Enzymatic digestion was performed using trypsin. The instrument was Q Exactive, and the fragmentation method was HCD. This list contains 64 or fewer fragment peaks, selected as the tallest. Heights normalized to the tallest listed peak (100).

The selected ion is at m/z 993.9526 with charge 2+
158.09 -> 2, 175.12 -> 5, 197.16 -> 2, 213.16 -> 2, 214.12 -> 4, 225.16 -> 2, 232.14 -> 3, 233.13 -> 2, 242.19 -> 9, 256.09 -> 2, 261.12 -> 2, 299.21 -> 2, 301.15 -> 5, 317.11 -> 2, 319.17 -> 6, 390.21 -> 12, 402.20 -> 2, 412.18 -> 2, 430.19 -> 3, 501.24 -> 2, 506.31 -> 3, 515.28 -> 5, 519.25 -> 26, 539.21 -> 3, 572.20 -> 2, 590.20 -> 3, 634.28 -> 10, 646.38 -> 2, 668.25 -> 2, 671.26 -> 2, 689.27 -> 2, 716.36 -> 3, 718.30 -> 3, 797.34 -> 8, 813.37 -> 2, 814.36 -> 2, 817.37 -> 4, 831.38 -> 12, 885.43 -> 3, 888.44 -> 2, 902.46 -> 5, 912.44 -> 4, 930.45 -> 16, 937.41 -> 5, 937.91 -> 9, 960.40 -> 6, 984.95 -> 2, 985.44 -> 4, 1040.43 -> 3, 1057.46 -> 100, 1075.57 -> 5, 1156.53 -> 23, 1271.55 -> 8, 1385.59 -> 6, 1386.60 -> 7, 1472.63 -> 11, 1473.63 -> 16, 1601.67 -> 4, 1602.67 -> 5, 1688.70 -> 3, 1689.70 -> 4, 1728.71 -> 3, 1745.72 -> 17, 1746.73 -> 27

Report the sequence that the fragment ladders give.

The precursor at m/z 993.9526, charge 2+, has a neutral mass of 1985.891 Da.

For the y series, read from the C-terminus and start from water plus a proton (19.018):
y1 175.12: +156.10 = R
y2 232.14: +57.02 = G
y3 319.17: +87.03 = S
y4 390.21: +71.04 = A
y5 519.25: +129.04 = E
y6 634.28: +115.03 = D
y7 797.34: +163.06 = Y
y8 960.40: +163.06 = Y
y9 1057.46: +97.06 = P
y10 1156.53: +99.07 = V
y11 1271.55: +115.02 = D
y12 1385.59: +114.04 = N
y13 1472.63: +87.04 = S
y14 1601.67: +129.04 = E
y15 1688.70: +87.03 = S
y16 1745.72: +57.02 = G
Taking the last y ion from MH+ leaves 241.18 = a mass that would fit K + L/I

We read the b series from the N-terminus, starting from a proton (1.007):
b2 242.19: +241.18 = a mass that would fit K + L/I
b3 299.21: +57.02 = G
b5 515.28: +216.07 = a mass that would fit D + T, or E + S
b7 716.36: +201.08 = a mass that would fit N + S
b8 831.38: +115.02 = D
b9 930.45: +99.07 = V

Together the steps give <gap 241.18>GSESNDVPYYDEASGR, with each open stretch written as its mass.

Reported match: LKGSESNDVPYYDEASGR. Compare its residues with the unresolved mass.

LK accounts for the 241.18 gap (calc. 241.179).
Total: 1985.897 Da calculated, 1985.891 Da from the precursor.

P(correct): 0.99
What each peak is: {"y1-NH3+": 158.09, "y1+": 175.12, "b2-NH3+": 225.16, "y2+": 232.14, "internal PY-CO": 233.13, "b2+": 242.19, "internal PY": 261.12, "b3+": 299.21, "internal SND": 317.11, "y3+": 319.17, "y4+": 390.21, "internal KGSE": 402.20, "y5-H2O+": 501.24, "b5+": 515.28, "y5+": 519.25, "internal PYYD": 539.21, "y6+": 634.28, "internal PYYDE": 668.25, "b7+": 716.36, "y7+": 797.34, "b8-H2O+": 813.37, "b8-NH3+": 814.36, "b8+": 831.38, "a9+": 902.46, "b9-H2O+": 912.44, "b9+": 930.45, "y17++": 937.41, "y17++ M+1": 937.91, "y8+": 960.40, "precursor-H2O++": 984.95, "precursor-NH3++": 985.44, "y9-NH3+": 1040.43, "y9+": 1057.46, "y10+": 1156.53, "y11+": 1271.55, "y12+": 1385.59, "y12+ M+1": 1386.60, "y13+": 1472.63, "y13+ M+1": 1473.63, "y14+": 1601.67, "y14+ M+1": 1602.67, "y15+": 1688.70, "y15+ M+1": 1689.70, "y16-NH3+": 1728.71, "y16+": 1745.72, "y16+ M+1": 1746.73}